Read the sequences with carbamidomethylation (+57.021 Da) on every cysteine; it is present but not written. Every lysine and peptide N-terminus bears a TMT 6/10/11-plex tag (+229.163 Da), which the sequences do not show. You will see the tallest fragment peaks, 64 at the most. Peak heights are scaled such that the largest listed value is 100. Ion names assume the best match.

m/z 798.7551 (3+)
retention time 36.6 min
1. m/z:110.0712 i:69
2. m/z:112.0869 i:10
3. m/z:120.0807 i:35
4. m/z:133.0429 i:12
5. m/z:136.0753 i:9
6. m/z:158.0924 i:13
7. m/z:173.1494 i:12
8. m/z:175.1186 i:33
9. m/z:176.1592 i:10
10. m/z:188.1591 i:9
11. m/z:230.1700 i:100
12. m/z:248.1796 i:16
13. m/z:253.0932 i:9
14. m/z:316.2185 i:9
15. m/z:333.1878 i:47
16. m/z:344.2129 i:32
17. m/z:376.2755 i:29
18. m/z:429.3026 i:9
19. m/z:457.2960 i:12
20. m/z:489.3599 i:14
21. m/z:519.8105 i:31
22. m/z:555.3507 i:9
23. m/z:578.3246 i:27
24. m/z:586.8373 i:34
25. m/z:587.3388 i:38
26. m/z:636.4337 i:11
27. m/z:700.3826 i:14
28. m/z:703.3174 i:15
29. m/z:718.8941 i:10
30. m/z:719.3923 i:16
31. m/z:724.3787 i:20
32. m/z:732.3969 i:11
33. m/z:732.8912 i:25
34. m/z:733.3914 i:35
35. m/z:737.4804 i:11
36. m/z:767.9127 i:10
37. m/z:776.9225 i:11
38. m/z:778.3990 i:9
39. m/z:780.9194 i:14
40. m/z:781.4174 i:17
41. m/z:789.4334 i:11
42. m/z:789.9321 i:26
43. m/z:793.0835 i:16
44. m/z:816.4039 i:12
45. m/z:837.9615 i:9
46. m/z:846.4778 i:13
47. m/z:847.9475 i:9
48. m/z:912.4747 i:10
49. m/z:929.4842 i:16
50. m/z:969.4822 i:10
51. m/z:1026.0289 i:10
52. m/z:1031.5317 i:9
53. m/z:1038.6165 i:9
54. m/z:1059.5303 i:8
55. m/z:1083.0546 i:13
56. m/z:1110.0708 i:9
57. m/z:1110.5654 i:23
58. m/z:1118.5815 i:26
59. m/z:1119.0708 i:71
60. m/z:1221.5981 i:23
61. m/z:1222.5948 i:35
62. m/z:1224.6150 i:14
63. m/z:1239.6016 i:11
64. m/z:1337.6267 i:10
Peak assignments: none made
Call: unidentified

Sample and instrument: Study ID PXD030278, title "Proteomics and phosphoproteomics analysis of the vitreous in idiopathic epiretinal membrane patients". Sample species: Homo sapiens. Digestion enzyme: trypsin. Instrument: Orbitrap Exploris 480, HCD.